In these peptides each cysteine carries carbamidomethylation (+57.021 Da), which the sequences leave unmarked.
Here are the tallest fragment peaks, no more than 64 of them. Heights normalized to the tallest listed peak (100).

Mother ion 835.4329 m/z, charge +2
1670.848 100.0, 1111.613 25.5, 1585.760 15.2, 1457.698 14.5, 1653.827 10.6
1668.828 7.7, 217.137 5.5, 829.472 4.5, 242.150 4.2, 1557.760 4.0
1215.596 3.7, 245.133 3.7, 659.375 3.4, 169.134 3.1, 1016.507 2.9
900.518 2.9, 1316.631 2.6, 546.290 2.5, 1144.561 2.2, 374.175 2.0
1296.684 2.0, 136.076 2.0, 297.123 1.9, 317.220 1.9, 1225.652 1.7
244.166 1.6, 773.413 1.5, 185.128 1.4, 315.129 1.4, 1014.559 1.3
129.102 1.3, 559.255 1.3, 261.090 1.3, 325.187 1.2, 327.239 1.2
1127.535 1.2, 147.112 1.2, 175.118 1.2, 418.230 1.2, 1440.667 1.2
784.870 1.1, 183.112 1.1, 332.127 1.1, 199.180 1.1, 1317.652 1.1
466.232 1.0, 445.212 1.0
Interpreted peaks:
y(1) 147.112
y(2) 244.166
y(4) 418.230
y(5) 546.290
y(6) 659.375
y(8) 829.472
y(9) 900.518
y(10) 1014.559
y(11) 1111.613
y(12) 1225.652
y(13) 1296.684
b(2) 245.133
b(3) 374.175
b(4) 445.212
b(5) 559.255
y(1)-H2O 129.102
a(2) 217.137
AGI internal 242.150
EAN internal 315.129
MEA internal 332.127
Best match: LMEANPNAGIIQSSPK
Estimated probability: 99%
Next best: n/a
Formula: C71H120N20O24S; Theoretical neutral mass: 1668.8505 Da; Mass error: +0.4 ppm; Intensity explained: 27%; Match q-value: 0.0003; Measured neutral mass: 1668.851 Da; Residues whose order the peaks leave open: L1-M2, G9-I10

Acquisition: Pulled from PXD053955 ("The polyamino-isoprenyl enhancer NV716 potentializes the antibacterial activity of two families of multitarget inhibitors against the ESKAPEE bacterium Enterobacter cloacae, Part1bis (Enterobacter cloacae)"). Sample from Enterobacter cloacae. Cells treated overnight with probe plus NV716 were bead-lysed, clicked to desthiobiotin-PEG3-azide and enriched on streptavidin. Proteins ran briefly into a NuPAGE gel and were trypsin digested. LC-MS/MS ran on a Q Exactive Plus with HCD, label-free quantification. The sample: strain: ATCC 23355; material: cell lysate; extract: streptavidin enrichment of click-labelled proteins. Proteins were subjected to digestion with trypsin. The measurements were made on Q Exactive Plus. These are deconvoluted peaks, so an ion of higher charge, the precursor included, can appear at its 1+ m/z.